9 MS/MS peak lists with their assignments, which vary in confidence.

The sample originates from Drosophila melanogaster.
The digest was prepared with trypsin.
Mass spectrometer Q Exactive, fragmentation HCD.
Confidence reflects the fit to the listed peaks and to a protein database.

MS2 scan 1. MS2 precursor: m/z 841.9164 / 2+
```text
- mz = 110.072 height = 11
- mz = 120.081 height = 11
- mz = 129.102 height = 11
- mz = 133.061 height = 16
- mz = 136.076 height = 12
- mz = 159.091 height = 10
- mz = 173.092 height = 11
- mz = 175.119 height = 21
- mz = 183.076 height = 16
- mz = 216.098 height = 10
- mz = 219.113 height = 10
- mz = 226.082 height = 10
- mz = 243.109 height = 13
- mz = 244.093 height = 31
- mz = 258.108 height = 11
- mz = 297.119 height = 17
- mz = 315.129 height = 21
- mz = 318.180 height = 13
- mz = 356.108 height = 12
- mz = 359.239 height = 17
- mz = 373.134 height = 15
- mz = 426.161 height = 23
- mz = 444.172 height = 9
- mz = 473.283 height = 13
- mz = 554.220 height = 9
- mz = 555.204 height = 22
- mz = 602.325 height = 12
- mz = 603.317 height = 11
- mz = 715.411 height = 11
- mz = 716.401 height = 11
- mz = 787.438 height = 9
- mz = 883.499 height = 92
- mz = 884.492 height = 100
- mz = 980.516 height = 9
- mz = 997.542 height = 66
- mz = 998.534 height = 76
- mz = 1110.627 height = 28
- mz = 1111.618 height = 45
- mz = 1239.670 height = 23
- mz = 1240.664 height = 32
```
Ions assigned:
883.499 → y(8)
997.542 → y(9)
1240.664 → y(11) isotope
244.093 → int. NQ[Deamidated]
1110.627 → y(10)
426.161 → b(4)-H2O
1239.670 → y(11)
555.204 → b(5)-H2O
175.119 → y(1)
315.129 → b(3)
297.119 → b(3)-H2O
359.239 → y(3)
183.076 → b(2)-H2O
373.134 → int. NQ[Deamidated]E
473.283 → y(4)
602.325 → y(5)
173.092 → a(2)
715.411 → y(6)
216.098 → int. NQ[Deamidated]-CO
444.172 → b(4)
980.516 → y(9)-NH3
Best candidate: EANQ[Deamidated]EINPALENLAR - 90%; else EANQEIN[Deamidated]PALENLAR - 5%

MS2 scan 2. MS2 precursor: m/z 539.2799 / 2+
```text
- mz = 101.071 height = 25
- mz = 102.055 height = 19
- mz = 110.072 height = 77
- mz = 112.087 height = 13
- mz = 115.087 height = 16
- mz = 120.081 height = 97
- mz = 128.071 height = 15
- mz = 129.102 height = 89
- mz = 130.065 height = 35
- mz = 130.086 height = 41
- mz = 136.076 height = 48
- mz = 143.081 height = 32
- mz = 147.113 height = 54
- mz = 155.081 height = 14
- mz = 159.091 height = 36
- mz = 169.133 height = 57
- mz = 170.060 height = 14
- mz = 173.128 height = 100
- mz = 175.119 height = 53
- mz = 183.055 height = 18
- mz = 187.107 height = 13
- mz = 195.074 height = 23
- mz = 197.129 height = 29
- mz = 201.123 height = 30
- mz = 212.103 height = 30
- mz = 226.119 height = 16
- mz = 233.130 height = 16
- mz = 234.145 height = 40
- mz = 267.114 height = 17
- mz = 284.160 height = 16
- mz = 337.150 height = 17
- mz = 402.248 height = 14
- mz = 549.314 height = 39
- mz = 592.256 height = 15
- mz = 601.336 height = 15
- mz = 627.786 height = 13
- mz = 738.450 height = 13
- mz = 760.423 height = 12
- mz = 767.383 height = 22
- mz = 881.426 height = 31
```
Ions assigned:
120.081 → immonium F
169.133 → a(2)
175.119 → y(1)
549.314 → y(4)
159.091 → immonium W
881.426 → y(6)
197.129 → b(2)
767.383 → y(5)
402.248 → y(3)
112.087 → immonium R-NH3
Best candidate: VPNW[Dioxidation]FLNR - 90%

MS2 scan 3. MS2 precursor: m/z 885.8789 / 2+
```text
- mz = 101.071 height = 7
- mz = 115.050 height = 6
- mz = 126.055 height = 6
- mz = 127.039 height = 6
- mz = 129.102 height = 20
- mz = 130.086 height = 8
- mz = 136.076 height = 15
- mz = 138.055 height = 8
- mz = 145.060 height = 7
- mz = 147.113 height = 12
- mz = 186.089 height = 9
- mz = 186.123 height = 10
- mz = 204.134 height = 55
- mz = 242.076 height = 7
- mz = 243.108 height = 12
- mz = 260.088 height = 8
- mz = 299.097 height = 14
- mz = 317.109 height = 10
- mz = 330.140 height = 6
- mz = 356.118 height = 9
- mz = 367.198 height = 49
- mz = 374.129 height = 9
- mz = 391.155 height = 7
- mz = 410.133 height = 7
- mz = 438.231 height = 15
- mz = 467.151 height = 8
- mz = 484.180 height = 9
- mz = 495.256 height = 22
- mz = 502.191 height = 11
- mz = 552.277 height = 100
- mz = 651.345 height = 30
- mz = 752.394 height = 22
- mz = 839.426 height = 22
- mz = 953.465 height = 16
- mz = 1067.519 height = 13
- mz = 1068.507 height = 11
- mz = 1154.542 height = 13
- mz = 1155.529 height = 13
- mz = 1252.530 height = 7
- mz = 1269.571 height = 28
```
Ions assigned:
552.277 → y(6)
204.134 → y(2)
367.198 → y(3)
651.345 → y(7)
1269.571 → y(13)
752.394 → y(8)
495.256 → y(5)
839.426 → y(9)
129.102 → y(1)-H2O
953.465 → y(10)
136.076 → immonium Y
438.231 → y(4)
299.097 → b(4)-H2O
1155.529 → y(12)
147.113 → y(1)
243.108 → int. QN
502.191 → b(6)
186.123 → y(2)-H2O
317.109 → b(4)
356.118 → b(5)-H2O
374.129 → b(5)
484.180 → b(6)-H2O
186.089 → int. GQ
260.088 → b(3)
130.086 → y(1)-NH3
145.060 → a(2)
242.076 → b(3)-H2O
101.071 → immonium Q
115.050 → int. GG
330.140 → int. QNS
Best candidate: DGSGGQNSN[Deamidated]NSTVGGAYGK - 55%; else DGSGGQN[Deamidated]SNNSTVGGAYGK - 35%

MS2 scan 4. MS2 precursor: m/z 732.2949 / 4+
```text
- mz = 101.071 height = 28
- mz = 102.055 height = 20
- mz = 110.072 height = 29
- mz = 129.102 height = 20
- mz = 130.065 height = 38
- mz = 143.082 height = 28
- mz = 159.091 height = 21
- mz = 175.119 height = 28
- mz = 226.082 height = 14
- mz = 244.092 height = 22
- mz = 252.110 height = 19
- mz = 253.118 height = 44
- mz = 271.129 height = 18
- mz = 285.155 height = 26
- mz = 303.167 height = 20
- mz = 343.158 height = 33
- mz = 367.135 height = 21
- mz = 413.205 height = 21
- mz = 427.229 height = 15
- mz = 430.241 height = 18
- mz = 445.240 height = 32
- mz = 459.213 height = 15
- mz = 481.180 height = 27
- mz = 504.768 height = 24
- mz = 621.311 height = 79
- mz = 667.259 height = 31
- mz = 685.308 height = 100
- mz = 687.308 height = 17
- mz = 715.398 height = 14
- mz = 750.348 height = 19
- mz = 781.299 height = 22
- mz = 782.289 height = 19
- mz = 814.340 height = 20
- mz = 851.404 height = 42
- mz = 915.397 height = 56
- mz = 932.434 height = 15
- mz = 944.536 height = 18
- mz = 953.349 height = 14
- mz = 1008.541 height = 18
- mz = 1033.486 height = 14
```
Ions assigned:
685.308 → y(5)
621.311 → y(5)-CH4SO
915.397 → y(7)
851.404 → y(7)-CH4SO
343.158 → y(5)++
667.259 → b(6)
110.072 → immonium H
101.071 → immonium Q
175.119 → y(1)
481.180 → b(5)
781.299 → b(7)
244.092 → int. NE
159.091 → immonium W
367.135 → b(4)
102.055 → immonium E
252.110 → b(3)
782.289 → b(14)-H2O++
750.348 → y(6)-CH4SO
459.213 → y(3)
226.082 → int. NE-H2O
953.349 → b(9)
Best candidate: GGHDNWNN[Deamidated]GQNEEQDDSITEPEHM[Oxidation]R - 55%; else GGHDNWN[Deamidated]NGQNEEQDDSITEPEHM[Oxidation]R - 15%; else GGHDNWNN[Deamidated]GQNEEQDDSITEPEH[Oxidation]MR - 10%

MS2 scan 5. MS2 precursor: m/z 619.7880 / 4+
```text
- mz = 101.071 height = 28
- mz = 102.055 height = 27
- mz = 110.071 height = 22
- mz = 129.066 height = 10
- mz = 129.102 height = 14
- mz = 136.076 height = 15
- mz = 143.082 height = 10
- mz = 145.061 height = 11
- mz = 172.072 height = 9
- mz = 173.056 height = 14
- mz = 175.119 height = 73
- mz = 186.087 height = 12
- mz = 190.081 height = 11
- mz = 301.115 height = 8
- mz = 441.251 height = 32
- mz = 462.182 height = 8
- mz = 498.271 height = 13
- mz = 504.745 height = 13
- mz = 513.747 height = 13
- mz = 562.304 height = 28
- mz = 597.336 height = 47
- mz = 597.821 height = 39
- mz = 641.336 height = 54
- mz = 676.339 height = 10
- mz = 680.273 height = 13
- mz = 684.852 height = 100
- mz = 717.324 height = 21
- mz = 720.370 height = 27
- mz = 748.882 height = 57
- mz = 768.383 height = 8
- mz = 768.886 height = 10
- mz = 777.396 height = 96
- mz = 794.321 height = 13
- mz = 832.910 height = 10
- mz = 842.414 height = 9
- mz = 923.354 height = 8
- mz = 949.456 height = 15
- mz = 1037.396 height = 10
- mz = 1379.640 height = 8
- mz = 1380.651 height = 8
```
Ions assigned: no ion series assigned
Best candidate: unidentified

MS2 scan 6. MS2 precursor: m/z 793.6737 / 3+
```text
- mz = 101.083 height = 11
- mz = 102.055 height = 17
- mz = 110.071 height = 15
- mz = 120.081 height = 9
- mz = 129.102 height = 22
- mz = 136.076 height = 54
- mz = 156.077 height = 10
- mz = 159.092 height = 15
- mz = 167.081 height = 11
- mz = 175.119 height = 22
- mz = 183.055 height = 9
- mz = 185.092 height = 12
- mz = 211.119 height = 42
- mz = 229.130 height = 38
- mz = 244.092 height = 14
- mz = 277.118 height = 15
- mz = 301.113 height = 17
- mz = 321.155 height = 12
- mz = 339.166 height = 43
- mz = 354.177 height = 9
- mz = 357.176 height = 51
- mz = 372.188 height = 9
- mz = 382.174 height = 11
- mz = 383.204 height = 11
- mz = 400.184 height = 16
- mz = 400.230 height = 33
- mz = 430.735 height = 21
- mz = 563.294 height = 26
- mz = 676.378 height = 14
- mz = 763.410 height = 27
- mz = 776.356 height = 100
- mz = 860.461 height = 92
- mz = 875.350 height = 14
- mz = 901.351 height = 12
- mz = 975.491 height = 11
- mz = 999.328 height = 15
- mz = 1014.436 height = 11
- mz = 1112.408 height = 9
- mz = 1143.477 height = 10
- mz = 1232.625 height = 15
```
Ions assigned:
860.461 → y(7)
136.076 → immonium Y
400.230 → y(3)
763.410 → y(6)
563.294 → y(4)
175.119 → y(1)
430.735 → y(7)++
102.055 → immonium E
999.328 → b(8)
676.378 → y(5)
185.092 → int. PS
901.351 → b(8)-H3PO4
167.081 → int. PS-H2O
1014.436 → b(9)-H3PO4
383.204 → y(3)-NH3
975.491 → y(8)
1143.477 → b(10)-H3PO4
1112.408 → b(9)
Best candidate: KESNS[Phospho]EDELEYDPSLYPQR - 50%; else KES[Phospho]NSEDELEYDPSLYPQR - 45%

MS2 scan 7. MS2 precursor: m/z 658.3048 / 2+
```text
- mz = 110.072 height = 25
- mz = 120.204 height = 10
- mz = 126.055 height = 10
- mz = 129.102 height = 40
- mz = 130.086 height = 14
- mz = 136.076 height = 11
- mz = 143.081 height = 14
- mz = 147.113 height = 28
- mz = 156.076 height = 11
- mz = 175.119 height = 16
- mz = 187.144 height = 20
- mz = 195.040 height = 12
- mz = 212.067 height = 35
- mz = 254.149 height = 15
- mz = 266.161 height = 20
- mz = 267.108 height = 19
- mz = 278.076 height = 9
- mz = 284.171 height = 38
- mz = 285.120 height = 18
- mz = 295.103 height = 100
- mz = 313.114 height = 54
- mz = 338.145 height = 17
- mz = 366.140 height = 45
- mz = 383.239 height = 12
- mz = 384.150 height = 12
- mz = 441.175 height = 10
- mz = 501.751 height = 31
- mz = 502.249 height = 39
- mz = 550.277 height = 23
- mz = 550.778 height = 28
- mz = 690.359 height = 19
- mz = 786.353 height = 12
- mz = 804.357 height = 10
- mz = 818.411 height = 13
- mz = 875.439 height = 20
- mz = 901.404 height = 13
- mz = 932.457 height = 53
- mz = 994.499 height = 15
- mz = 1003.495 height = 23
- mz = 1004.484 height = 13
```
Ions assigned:
295.103 → b(3)-H2O
313.114 → b(3)
932.457 → y(10)
366.140 → b(4)-H2O
129.102 → y(1)-H2O
502.249 → y(11)++
284.171 → y(2)
212.067 → b(2)
147.113 → y(1)
110.072 → immonium H
1003.495 → y(11)
875.439 → y(9)
266.161 → y(2)-H2O
690.359 → y(6)
285.120 → a(3)
130.086 → y(1)-NH3
818.411 → y(8)
195.040 → b(2)-NH3
384.150 → b(4)
383.239 → y(3)
136.076 → immonium Y
441.175 → b(5)
Best candidate: NN[Ammonia-loss]TAGGGAGSYVHK - 35%; else N[Ammonia-loss]NTAGGGAGSYVHK - 35%

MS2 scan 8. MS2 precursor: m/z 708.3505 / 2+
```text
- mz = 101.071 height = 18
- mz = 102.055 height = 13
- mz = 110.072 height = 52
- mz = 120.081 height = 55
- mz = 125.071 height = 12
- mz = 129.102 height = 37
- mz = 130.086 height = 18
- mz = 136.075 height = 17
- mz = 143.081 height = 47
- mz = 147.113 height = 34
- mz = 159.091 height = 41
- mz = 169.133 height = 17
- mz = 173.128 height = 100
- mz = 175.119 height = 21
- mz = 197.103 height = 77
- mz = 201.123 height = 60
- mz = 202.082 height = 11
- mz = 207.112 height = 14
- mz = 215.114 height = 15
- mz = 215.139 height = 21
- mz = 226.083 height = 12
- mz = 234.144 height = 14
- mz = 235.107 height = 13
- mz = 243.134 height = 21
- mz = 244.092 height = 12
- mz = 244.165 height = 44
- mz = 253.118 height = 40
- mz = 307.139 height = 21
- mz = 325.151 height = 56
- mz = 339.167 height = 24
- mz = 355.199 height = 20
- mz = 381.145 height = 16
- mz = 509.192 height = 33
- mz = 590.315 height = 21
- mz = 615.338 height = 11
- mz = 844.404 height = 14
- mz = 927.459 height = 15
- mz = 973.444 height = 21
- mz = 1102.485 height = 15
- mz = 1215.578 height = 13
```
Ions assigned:
173.128 → a(2)
201.123 → b(2)
244.165 → y(2)
129.102 → y(1)-H2O
147.113 → y(1)
973.444 → y(8)
355.199 → y(3)-H2O
130.086 → y(1)-NH3
1102.485 → y(9)
844.404 → y(7)
102.055 → immonium E
1215.578 → y(10)
615.338 → y(5)
Best candidate: SILEENN[Deamidated]EIEPK - 65%; else SILEEN[Deamidated]NEIEPK - 35%

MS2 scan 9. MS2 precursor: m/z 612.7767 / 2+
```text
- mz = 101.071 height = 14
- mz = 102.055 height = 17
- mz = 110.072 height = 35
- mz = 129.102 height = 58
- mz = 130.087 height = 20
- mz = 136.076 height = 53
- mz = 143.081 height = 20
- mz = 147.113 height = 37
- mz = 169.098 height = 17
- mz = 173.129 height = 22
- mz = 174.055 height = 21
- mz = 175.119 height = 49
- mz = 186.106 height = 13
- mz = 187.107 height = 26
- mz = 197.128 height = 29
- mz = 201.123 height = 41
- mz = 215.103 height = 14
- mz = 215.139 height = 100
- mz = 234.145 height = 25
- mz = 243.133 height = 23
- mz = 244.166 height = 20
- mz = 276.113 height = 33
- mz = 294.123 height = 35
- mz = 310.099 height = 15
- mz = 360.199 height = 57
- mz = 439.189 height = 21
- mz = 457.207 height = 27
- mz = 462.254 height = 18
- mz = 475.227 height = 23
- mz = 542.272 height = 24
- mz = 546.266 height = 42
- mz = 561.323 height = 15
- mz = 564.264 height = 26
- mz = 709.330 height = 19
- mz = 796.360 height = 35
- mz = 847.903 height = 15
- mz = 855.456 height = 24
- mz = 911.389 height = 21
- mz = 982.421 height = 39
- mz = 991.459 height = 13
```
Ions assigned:
215.139 → a(2)
360.199 → y(3)
136.076 → immonium Y
175.119 → y(1)
546.266 → y(5)
982.421 → y(9)
796.360 → y(7)
475.227 → y(4)
243.133 → b(2)
911.389 → y(8)
709.330 → y(6)
102.055 → a(1)
Best candidate: EIADSYAN[Deamidated]NAR - 98%